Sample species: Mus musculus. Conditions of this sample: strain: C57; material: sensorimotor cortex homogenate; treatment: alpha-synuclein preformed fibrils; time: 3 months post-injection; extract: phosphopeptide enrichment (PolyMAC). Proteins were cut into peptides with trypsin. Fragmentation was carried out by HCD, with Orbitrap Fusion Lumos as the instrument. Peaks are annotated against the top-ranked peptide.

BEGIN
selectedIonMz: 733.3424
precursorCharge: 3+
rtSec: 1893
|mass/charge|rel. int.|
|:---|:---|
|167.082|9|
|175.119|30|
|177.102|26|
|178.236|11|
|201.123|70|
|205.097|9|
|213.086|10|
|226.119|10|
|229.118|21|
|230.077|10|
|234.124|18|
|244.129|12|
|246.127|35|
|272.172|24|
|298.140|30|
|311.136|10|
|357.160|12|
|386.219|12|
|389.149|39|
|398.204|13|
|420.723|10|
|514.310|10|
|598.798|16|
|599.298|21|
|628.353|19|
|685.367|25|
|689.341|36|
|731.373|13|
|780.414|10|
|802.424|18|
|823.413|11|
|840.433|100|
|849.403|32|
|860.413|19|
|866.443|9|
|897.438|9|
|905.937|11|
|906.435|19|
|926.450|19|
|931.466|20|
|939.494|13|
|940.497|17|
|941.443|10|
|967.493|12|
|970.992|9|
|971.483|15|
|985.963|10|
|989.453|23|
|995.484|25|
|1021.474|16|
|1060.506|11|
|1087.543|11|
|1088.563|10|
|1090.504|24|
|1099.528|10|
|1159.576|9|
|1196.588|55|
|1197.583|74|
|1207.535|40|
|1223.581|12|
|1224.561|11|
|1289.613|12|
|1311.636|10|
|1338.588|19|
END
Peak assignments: 175.119 y1; 272.172 y2; 386.219 y3; 514.310 y4; 628.353 y5; 840.433 y7; 420.723 y7^2+; 939.494 y8; 1099.528 y9; 1196.588 y10; 598.798 y10^2+; 229.118 b2; 389.149 b3; 823.413 y7-17; 201.123 a2; 357.160 internal-PC[Carbamidomethyl]V; 599.298 y10^2+ isotope; 1197.583 y10 isotope
Proposed sequence: DIC[Carbamidomethyl]IGNQSNPC[Carbamidomethyl]VPN[Deamidated]NKNPR
Chance of being right: 90%
Competing matches: DIC[Carbamidomethyl]IGNQSNPC[Carbamidomethyl]VPNN[Deamidated]KNPR (5%)
These differ only in where the modification sits.
Modified residues: carbamidomethylation on C3, carbamidomethylation on C11 and deamidation on N14; Precursor error: +2.2 ppm; Bonds covered: 11 of 18; From protein: Glutamate receptor ionotropic, NMDA 2B (Grin2b, Q01097); Residues: 1443-1461; Precursor neutral mass: 2197.005 Da; Order not fixed by the main ion series: D1-I2, I4-N9, P13-N14